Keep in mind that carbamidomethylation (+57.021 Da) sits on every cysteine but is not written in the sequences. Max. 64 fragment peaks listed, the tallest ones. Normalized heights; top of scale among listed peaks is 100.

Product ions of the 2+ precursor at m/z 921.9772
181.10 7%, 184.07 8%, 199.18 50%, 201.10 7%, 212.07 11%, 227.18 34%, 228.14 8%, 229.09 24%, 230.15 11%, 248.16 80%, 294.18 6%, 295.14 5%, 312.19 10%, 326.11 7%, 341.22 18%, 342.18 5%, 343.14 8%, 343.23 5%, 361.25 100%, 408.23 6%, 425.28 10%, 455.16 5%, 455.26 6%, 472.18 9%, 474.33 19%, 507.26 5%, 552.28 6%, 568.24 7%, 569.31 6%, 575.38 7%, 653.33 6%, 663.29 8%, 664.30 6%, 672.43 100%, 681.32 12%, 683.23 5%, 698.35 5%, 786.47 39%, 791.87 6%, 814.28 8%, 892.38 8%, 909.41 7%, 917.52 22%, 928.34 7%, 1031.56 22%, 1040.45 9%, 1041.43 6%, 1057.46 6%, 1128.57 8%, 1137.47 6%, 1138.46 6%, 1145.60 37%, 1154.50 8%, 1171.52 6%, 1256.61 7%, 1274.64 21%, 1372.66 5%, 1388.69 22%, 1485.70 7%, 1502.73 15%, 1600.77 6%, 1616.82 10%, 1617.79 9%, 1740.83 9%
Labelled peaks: {"y2 +TK": 248.16, "y3 +I": 361.25, "y4 +I": 474.33, "y5 +T": 575.38, "y6 +P": 672.43, "y7 +N": 786.47, "y8 +M": 917.52, "y9 +N": 1031.56, "y10 +N": 1145.60, "y11 +E": 1274.64, "y12 +N": 1388.69, "y13 +N": 1502.73, "b2 +IL": 227.18, "b3 +N": 341.22, "b4 +N": 455.26, "b5 +N": 569.31, "b6 +E": 698.35, "b10": 1171.52, "y2-H2O": 230.15, "y3-H2O": 343.23, "y10-NH3": 1128.57, "y13-NH3": 1485.70, "b5-NH3": 552.28, "b6-NH3": 681.32, "b8-NH3": 909.41, "b9-NH3": 1040.45, "b10-NH3": 1154.50, "a2": 199.18, "int(NN-CO)": 201.10, "int(LN)": 228.14, "int(NN)": 229.09, "int(PTI-H2O)": 294.18, "int(PTI)": 312.19, "int(LNN)": 342.18, "int(NNN)": 343.14, "int(PTII)": 425.28, "int(NNNE)": 472.18}
Leading candidate: ILNNNENNMNPTIITK
P(correct): 99%
Other possibilities: n/a
Chemical formula: C77H131N23O27S | Theoretical neutral mass: 1841.9305 Da | Error: +5.0 ppm | Intensity explained: 81% | Bonds covered: 13 of 15 | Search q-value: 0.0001 | Residues the ladder does not order: T15-K16

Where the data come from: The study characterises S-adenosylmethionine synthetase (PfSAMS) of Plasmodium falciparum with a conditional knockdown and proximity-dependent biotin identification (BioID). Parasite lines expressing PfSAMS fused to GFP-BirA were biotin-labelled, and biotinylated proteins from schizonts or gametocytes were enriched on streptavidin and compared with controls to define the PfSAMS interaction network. Protein digestion was performed with trypsin. Fragmented by HCD.